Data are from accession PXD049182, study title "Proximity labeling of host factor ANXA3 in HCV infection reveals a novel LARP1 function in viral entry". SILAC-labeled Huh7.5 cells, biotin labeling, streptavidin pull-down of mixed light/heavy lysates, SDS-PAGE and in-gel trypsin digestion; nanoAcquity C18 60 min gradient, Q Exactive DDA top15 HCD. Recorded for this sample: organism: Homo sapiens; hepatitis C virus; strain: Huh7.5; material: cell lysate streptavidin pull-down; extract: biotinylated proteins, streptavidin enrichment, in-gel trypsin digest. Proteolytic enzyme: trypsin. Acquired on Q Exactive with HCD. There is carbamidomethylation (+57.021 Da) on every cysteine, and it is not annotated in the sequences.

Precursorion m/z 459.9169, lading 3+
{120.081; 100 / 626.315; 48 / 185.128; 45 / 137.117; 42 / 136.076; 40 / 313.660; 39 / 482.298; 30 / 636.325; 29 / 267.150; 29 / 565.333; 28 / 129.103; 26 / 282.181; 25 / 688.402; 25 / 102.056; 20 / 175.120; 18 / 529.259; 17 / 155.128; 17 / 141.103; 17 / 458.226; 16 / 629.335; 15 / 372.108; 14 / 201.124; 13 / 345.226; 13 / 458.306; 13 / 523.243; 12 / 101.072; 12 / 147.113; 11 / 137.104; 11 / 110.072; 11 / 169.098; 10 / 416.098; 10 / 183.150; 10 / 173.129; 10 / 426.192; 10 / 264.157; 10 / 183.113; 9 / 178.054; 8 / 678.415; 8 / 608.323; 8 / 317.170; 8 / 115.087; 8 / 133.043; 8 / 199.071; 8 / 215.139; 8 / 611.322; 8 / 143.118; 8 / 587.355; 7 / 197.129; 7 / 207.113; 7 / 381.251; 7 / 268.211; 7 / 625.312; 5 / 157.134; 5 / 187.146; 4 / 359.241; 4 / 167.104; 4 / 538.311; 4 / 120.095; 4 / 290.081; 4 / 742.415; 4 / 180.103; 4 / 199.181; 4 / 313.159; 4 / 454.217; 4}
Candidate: K(+8)CEPIIM(ox)TVPR(+10)
Certainty: 0.99
Modified residues: a heavy SILAC label on K1, oxidation on M7 and a heavy SILAC label on R11
Calculated mass: 1376.7275 Da
Precursor error: +1.0 ppm
Cleavages seen: 8 of 10
Measured neutral mass: 1376.729 Da
Interpreted peaks: immonium E = 102.056 | immonium C(cam) = 133.043 | y1 = 185.128 | y2 = 282.181 | y3 = 381.251 | b3 = 426.192 | y4 = 482.298 | b4 = 523.243 | y5-CH4SO = 565.333 | y5-H2O = 611.322 | y5 = 629.335 | b5 = 636.325 | y6-CH4SO = 678.415 | y6 = 742.415